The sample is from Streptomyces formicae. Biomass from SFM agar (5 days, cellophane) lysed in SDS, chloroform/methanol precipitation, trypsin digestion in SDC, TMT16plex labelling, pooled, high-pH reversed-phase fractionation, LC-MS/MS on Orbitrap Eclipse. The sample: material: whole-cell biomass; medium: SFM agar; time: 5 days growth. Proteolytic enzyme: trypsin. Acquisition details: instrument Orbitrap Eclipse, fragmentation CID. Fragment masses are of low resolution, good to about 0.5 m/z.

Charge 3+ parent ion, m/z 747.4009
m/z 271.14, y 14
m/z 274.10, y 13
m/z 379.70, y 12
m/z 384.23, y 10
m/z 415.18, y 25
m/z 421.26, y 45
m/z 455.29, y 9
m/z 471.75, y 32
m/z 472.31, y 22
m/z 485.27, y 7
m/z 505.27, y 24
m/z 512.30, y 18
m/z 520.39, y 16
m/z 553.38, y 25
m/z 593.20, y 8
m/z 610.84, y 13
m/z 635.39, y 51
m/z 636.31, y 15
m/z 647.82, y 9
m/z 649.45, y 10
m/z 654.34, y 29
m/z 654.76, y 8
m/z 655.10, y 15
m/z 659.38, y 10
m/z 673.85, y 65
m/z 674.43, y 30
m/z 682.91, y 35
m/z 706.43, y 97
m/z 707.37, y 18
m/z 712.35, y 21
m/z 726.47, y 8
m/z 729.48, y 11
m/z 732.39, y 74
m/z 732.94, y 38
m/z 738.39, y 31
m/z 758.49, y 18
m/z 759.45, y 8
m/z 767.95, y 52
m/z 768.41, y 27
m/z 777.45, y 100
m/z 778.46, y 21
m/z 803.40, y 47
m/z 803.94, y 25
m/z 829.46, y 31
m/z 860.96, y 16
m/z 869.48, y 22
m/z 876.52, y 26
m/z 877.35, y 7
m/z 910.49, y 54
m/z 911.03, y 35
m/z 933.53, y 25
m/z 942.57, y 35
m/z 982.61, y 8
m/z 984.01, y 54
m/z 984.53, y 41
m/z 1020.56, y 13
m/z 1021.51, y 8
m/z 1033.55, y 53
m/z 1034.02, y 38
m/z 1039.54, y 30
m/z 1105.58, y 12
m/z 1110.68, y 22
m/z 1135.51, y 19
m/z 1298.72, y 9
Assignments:
y2 274.10
y3 421.26
y4 520.39
y5 635.39
y6 706.43
y7 777.45
y8 876.52
y9 933.53
y10 1020.56
y11 1135.51
y12 1298.72
b2 505.27
b4 659.38
b5 758.49
b6 829.46
b7 942.57
b8 1105.58
b9 2+ 610.84
b10 2+ 654.34
b11 2+ 682.91
b12 2+ 732.39
b13 2+ 767.95
b14 2+ 803.40
b15 2+ 860.96
b16 2+ 910.49
b17 2+ 984.01
b18 2+ 1033.55
b11-H2O 2+ 673.85
y5 isotope 636.31
y6 isotope 707.37
y7 isotope 778.46
y8 isotope 877.35
y10 isotope 1021.51
Candidate peptides: {"(tmtpro)-AEPGVALYDSGVAADVFVR": "99%"}
Chemical formula: C95[13C]7H159N23[15N]2O31
Intensity explained: 64%
Bond coverage: 16 of 18
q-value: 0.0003
Organism: Streptomyces formicae
Precursor neutral mass: 2239.181 Da